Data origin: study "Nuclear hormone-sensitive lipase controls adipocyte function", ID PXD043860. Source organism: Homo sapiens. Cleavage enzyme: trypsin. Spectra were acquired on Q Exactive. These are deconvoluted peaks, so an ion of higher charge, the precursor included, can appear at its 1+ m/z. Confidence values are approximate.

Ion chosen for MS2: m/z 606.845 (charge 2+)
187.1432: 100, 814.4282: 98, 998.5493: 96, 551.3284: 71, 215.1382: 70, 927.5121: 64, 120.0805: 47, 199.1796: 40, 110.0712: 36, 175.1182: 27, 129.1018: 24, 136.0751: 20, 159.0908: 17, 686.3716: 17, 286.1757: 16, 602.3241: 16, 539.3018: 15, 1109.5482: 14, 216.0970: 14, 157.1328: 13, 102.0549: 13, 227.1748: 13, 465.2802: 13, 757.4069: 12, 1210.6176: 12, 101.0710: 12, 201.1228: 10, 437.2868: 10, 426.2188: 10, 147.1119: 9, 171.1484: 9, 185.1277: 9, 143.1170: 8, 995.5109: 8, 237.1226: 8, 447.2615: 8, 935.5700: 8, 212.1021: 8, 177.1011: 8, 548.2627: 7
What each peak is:
m/z 110.0712: immonium H
m/z 120.0805: immonium F
m/z 157.1328: internal-LA-CO
m/z 175.1182: y1
m/z 185.1277: internal-LA
m/z 187.1432: a2
m/z 215.1382: b2
m/z 286.1757: b3
m/z 426.2188: y3
m/z 539.3018: y4
m/z 686.3716: y5
m/z 757.4069: y6
m/z 814.4282: y7
m/z 927.5121: y8
m/z 998.5493: y9
First choice: TLALGAFLNHR
Conf.: 0.99
Chemical formula: C55H89N17O14
Matched intensity: 62%
Backbone bonds with an ion: 8 of 10
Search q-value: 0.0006
Source protein: Mitochondrial import receptor subunit TOM40 homolog (TOMM40, O96008)
Protein positions: 338-348
Organism: Homo sapiens
Cleavage: one end was not made by the enzyme
Order not fixed by the main ion series: T1-L2, N9-H10